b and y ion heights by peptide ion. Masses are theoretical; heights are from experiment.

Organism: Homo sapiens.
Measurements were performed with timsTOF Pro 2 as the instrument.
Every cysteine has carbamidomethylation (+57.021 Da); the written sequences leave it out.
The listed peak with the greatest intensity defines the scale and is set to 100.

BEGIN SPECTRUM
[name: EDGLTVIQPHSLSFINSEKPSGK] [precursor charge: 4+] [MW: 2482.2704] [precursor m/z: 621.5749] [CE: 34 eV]
- 302.10 (53.7) = b3
- 388.22 (78.0) = y4
- 415.18 (100.0) = b4
- 423.72 (80.2) = y8(2+)
- 516.23 (69.5) = b5
- 516.31 (85.9) = y5
- 645.36 (44.6) = y6
- 732.39 (71.7) = y7
- 765.90 (76.9) = y14(2+)
- 814.43 (78.5) = y15(2+)
- 846.43 (37.8) = y8
- 856.44 (43.5) = b8
- 959.52 (55.4) = y9
- 984.53 (67.8) = y18(2+)
- 1306.70 (50.8) = y12
END SPECTRUM

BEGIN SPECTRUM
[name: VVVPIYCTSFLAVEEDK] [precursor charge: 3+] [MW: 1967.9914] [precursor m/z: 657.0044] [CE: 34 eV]
- 520.22 (6.0) = y4
- 619.29 (37.9) = y5
- 690.33 (67.6) = y6
- 831.44 (56.1) = b7
- 885.93 (100.0) = y15(2+)
- 1166.59 (68.1) = b10
END SPECTRUM

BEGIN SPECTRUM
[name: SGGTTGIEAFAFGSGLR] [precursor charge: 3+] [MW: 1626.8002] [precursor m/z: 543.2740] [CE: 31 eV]
- 303.13 (38.5) = b4
- 432.26 (81.2) = y4
- 461.20 (64.2) = b6
- 489.28 (100.0) = y5
- 574.28 (74.2) = b7
- 636.35 (68.5) = y6
- 703.33 (41.5) = b8
- 707.38 (49.6) = y7
- 774.36 (46.1) = b9
- 854.45 (32.7) = y8
- 921.43 (48.1) = b10
- 925.49 (37.3) = y9
- 1054.53 (18.8) = y10
END SPECTRUM

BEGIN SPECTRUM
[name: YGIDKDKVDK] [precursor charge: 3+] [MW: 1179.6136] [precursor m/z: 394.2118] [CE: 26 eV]
- 262.14 (11.2) = y2
- 366.72 (100.0) = y6(2+)
- 424.23 (73.0) = y7(2+)
- 480.77 (56.4) = y8(2+)
- 509.28 (87.2) = y9(2+)
- 604.33 (49.0) = y5
- 732.43 (55.6) = y6
- 847.45 (39.8) = y7
END SPECTRUM

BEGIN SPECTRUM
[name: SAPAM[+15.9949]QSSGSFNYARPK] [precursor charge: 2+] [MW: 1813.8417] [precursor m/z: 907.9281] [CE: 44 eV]
- 471.30 (100.0) = y4
- 748.41 (54.2) = y6
- 776.32 (83.7) = b8
- 1039.53 (11.6) = y9
- 1126.56 (16.3) = y10
- 1213.60 (62.6) = y11
END SPECTRUM

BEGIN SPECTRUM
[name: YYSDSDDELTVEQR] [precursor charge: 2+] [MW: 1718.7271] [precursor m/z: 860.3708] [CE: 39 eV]
- 327.13 (100.0) = b2
- 432.22 (97.3) = y3
- 632.34 (46.7) = y5
- 745.42 (73.3) = y6
- 874.46 (52.0) = y7
- 1088.41 (8.0) = b9
END SPECTRUM

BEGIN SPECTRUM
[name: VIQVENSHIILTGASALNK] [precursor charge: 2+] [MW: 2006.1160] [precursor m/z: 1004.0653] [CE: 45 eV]
- 341.22 (53.9) = b3
- 445.28 (68.8) = y4
- 532.31 (100.0) = y5
- 569.33 (41.0) = b5
- 603.35 (58.2) = y6
- 660.37 (4.3) = y7
- 683.37 (24.2) = b6
- 761.42 (31.2) = y8
- 770.40 (37.5) = b7
- 874.50 (22.3) = y9
- 907.46 (58.2) = b8
- 987.58 (20.7) = y10
- 1020.55 (33.6) = b9
- 1100.67 (22.7) = y11
- 1133.63 (29.3) = b10
- 1237.73 (31.2) = y12
- 1404.78 (3.9) = b13
END SPECTRUM

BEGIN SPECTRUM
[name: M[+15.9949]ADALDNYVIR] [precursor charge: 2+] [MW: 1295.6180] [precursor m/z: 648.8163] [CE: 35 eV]
- 219.08 (16.6) = b2
- 288.20 (8.3) = y2
- 334.11 (36.6) = b3
- 387.27 (8.4) = y3
- 405.14 (40.9) = b4
- 518.23 (12.2) = b5
- 550.33 (16.8) = y4
- 633.25 (9.3) = b6
- 664.38 (48.1) = y5
- 747.30 (3.3) = b7
- 779.40 (100.0) = y6
- 892.49 (52.6) = y7
- 910.36 (6.4) = b8
- 963.53 (41.3) = y8
- 1009.43 (3.3) = b9
- 1078.55 (41.7) = y9
- 1122.51 (1.6) = b10
- 1149.59 (10.2) = y10
END SPECTRUM

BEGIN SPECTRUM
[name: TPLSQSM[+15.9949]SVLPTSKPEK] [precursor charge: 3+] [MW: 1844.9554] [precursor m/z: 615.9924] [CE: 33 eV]
- 312.19 (20.1) = b3
- 373.21 (39.2) = y3
- 393.72 (33.5) = y7(2+)
- 399.22 (35.3) = b4
- 450.26 (11.3) = y8(2+)
- 501.30 (27.5) = y4
- 527.28 (25.7) = b5
- 588.34 (28.9) = y5
- 614.31 (22.6) = b6
- 616.83 (19.1) = y11(2+)
- 660.35 (22.0) = y12(2+)
- 689.38 (29.4) = y6
- 724.38 (5.1) = y13(2+)
- 761.35 (43.3) = b7
- 767.89 (43.5) = y14(2+)
- 786.44 (100.0) = y7
- 824.43 (19.9) = y15(2+)
- 848.38 (32.0) = b8
- 872.96 (20.9) = y16(2+)
- 899.52 (29.2) = y8
- 947.45 (22.8) = b9
- 1060.53 (16.8) = b10
- 1085.62 (18.3) = y10
END SPECTRUM

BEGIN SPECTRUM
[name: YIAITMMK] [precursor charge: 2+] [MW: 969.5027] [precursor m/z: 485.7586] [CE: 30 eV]
- 278.15 (38.0) = y2
- 348.19 (18.6) = b3
- 409.19 (20.8) = y3
- 510.24 (46.8) = y4
- 623.33 (16.3) = y5
- 694.36 (100.0) = y6
- 807.45 (48.3) = y7
END SPECTRUM

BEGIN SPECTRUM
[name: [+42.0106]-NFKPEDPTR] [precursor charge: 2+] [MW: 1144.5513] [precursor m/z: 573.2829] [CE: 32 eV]
- 276.17 (86.6) = y2
- 304.13 (87.0) = b2
- 373.22 (100.0) = y3
- 432.22 (63.0) = b3
- 773.35 (39.8) = b6
- 842.44 (95.5) = y7
END SPECTRUM

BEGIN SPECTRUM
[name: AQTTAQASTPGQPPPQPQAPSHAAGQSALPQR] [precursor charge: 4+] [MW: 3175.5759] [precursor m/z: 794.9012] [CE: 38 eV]
- 400.23 (49.6) = y3
- 473.24 (21.5) = b5
- 513.31 (44.8) = y4
- 601.29 (49.3) = b6
- 660.34 (39.6) = y13(2+)
- 671.38 (38.5) = y6
- 672.33 (47.4) = b7
- 759.36 (42.6) = b8
- 759.89 (38.9) = y15(2+)
- 856.46 (35.5) = y8
- 860.41 (41.5) = b9
- 872.45 (49.3) = y17(2+)
- 920.97 (69.6) = y18(2+)
- 927.50 (57.0) = y9
- 957.46 (57.0) = b10
- 969.50 (100.0) = y19(2+)
- 1018.03 (59.6) = y20(2+)
- 1142.54 (11.5) = b12
- 1159.09 (63.3) = y23(2+)
END SPECTRUM